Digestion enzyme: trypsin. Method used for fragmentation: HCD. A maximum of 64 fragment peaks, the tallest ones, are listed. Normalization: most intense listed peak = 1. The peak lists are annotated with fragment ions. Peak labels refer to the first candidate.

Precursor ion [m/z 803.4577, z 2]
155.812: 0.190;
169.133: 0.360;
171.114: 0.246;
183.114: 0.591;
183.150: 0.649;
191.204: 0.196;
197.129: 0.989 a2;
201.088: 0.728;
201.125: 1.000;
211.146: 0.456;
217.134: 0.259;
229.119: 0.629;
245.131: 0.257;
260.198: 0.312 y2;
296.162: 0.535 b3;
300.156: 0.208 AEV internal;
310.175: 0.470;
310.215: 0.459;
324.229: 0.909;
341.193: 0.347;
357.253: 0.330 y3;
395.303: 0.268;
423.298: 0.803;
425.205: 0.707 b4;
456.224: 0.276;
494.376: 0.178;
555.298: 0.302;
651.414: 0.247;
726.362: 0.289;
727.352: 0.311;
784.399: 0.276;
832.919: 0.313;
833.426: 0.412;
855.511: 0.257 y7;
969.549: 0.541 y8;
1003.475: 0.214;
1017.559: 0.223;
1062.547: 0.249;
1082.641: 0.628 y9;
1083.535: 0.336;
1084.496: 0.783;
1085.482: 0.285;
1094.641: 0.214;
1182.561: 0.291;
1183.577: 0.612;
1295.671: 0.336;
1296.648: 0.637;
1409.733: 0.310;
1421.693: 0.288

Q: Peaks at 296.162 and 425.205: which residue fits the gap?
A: The match is glutamate (E): gap 129.043, residue mass 129.043.

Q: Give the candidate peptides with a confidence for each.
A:
1. (pyro)-QLAEVINFLHTPIK: near certain

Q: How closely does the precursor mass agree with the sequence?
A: Expected m/z 803.4536; deviation +5.1 ppm.

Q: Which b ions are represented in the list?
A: b3 and b4.